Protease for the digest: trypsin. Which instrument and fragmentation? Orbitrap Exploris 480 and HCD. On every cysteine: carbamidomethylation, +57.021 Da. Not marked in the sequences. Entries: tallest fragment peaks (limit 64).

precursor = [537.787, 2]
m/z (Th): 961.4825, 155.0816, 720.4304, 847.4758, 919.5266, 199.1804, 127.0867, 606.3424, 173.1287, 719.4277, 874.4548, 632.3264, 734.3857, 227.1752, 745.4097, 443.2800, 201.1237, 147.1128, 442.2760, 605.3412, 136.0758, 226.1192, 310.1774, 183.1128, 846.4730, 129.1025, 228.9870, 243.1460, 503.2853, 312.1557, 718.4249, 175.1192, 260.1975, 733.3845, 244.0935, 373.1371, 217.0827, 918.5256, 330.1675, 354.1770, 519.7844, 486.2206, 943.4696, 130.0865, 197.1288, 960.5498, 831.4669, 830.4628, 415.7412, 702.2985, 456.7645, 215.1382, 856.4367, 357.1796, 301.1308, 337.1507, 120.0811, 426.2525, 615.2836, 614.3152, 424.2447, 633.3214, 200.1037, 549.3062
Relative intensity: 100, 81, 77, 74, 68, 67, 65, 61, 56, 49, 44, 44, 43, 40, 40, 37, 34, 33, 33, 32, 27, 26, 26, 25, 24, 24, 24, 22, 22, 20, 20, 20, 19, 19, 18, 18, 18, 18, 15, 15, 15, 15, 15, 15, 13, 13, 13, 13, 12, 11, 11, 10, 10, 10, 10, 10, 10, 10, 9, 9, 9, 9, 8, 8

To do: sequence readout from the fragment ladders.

The precursor ion at m/z 537.787 carries charge 2+, so its neutral mass is 1073.559 Da.

Take water plus a proton (19.018) as the start and read the y series from the C-terminus:
y1 147.1128: +128.0950 = K
y2 260.1975: +113.0847 = L/I
y4 503.2853: +243.0878 = tentatively D + Q, or E + N, or G + W, order unknown
y5 632.3264: +129.0411 = E
y6 745.4097: +113.0833 = L/I
y7 874.4548: +129.0451 = E
y8 961.4825: +87.0277 = S
Step from the last y ion to MH+: 113.08 = L/I

b ladder from the N-terminus, baseline proton = 1.007:
b2 201.1237: +200.1164 = tentatively L/I + S, or T + V, order unknown
b3 330.1675: +129.0438 = E

So far the sequence reads LSELE{243.0878}LK, with masses in place of the unread parts. Mass does not tell L from I, so L stands for either.

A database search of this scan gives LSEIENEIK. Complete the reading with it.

243.0878 = NE (calculated 243.086)
Calculated mass 1073.560 Da; observed 1073.559 Da.

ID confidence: 99%
Explained peaks: {"129.1025": "y1-H2O", "130.0865": "y1-NH3", "147.1128": "y1", "173.1287": "a2", "183.1128": "b2-H2O", "201.1237": "b2", "260.1975": "y2", "312.1557": "b3-H2O", "330.1675": "b3", "357.1796": "int IEN", "373.1371": "int ENE", "486.2206": "int EIEN", "503.2853": "y4", "614.3152": "y5-H2O", "632.3264": "y5", "745.4097": "y6", "856.4367": "y7-H2O", "874.4548": "y7", "943.4696": "y8-H2O", "961.4825": "y8"}
Looks chimeric with: GPAQIYPAVR, charge 2, m/z 536.30; its peaks: b2 155.0816, y1 175.1192, b3 226.1192, b4 354.1770, y4 442.2760, y5 605.3412, y6 718.4249